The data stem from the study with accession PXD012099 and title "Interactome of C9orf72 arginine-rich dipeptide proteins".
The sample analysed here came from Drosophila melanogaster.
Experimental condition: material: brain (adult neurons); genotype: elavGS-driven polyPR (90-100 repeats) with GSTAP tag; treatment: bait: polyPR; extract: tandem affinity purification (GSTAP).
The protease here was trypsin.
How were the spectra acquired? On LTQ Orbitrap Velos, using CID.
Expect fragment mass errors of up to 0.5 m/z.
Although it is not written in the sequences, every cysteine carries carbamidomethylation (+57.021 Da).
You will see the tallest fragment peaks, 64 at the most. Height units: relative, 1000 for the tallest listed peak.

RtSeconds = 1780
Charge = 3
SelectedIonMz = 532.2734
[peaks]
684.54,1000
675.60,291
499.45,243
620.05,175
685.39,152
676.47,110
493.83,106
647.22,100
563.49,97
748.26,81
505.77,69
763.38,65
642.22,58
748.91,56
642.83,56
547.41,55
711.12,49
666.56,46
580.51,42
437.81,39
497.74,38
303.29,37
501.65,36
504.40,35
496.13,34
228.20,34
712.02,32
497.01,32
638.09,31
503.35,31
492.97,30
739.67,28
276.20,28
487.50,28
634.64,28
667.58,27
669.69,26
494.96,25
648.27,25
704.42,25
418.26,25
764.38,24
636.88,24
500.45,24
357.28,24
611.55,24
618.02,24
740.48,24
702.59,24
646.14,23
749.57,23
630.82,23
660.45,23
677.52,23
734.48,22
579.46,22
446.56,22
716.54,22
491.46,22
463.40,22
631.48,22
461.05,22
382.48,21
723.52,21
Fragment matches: 684.54 -> y11++ | 675.60 -> y11-H2O++ | 499.45 -> y12+++ | 620.05 -> y10++ | 647.22 -> b11++ | 563.49 -> y9++ | 748.26 -> y12++ | 763.38 -> y6+ | 547.41 -> y4+ | 303.29 -> y2+ | 228.20 -> b2+ | 704.42 -> b6+ | 418.26 -> y3+ | 764.38 -> y6+ M+1 | 357.28 -> b3+
Proposed sequence: VKELSFQSEEDRK 0.99
Mods: none
Theoretical neutral mass: 1593.7999 Da
Error: -0.9 ppm
Cleavages seen: 9 of 12
Neutral mass: 1593.798 Da
Order not shown by the fragments: S5-F6, S8-E9, R12-K13